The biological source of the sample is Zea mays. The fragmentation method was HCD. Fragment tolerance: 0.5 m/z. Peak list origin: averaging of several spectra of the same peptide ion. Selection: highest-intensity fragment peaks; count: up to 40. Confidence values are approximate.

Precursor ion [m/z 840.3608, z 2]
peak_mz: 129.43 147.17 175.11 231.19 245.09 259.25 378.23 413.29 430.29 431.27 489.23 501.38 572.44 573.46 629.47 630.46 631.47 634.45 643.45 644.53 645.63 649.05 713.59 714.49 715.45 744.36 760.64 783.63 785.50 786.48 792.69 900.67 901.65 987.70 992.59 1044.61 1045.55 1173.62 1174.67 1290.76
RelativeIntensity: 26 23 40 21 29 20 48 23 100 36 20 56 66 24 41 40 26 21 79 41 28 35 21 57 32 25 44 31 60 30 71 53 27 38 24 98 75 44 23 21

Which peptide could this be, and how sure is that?
FDDEEGSDAAAAAPSAR [confident, 99%]

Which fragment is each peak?
y1 175.11, b2-H2O 245.09, b3 378.23, y4-NH3 413.29, y4 430.29, y4 M+1 431.27, b4-H2O 489.23, y5 501.38, y6 572.44, y6 M+1 573.46, y7 643.45, y7 M+1 644.53, y8 714.49, y8 M+1 715.45, y9 785.50, y9 M+1 786.48, y10 900.67, y10 M+1 901.65, y11 987.70, y12 1044.61, y12 M+1 1045.55, y13 1173.62, y13 M+1 1174.67

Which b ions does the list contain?
b3.

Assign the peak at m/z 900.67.
m/z 900.67 is y10: the last 10 residues (DAAAAAPSAR), charge 1+.

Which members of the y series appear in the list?
y1, y4, y5, y6, y7, y8, y9, y10, y11, y12 and y13.